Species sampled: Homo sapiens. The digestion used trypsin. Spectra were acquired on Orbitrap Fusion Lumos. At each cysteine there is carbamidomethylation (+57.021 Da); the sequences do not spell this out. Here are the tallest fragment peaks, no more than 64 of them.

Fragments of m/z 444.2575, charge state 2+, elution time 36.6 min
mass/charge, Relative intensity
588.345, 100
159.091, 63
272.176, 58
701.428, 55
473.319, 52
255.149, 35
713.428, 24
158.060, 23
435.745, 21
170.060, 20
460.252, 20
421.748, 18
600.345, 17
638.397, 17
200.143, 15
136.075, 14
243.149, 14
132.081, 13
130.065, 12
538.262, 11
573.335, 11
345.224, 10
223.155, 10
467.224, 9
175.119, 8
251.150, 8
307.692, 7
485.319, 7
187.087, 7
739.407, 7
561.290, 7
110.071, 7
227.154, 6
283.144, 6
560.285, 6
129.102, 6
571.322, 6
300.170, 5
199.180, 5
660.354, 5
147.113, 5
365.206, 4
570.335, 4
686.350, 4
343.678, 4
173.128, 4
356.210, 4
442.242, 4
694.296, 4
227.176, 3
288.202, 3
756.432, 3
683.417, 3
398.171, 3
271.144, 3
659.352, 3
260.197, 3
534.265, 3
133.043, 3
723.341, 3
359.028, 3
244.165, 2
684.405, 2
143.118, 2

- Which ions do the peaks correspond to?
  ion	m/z
y5	588.345
immonium W	159.091
a2	272.176
y6	701.428
y4	473.319
p-NH3++	435.745
y1-H2O	129.102
y5-NH3	571.322
b2	300.170
y1	147.113
y5-H2O	570.335
int(DGIR)	442.242
y6-H2O	683.417
y6-NH3	684.405

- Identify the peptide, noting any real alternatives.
  WLDGIRK
Certainty: very high

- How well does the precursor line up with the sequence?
  From the calculated m/z, 444.2585, an error of -2.3 ppm follows.

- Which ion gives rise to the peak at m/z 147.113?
  For m/z 147.113, the assignment is y1: the last residue (K), charge 1+.

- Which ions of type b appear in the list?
  b2.

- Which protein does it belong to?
  Cytochrome b-c1 complex subunit 7 (UQCRB, P14927), residues 13 to 19.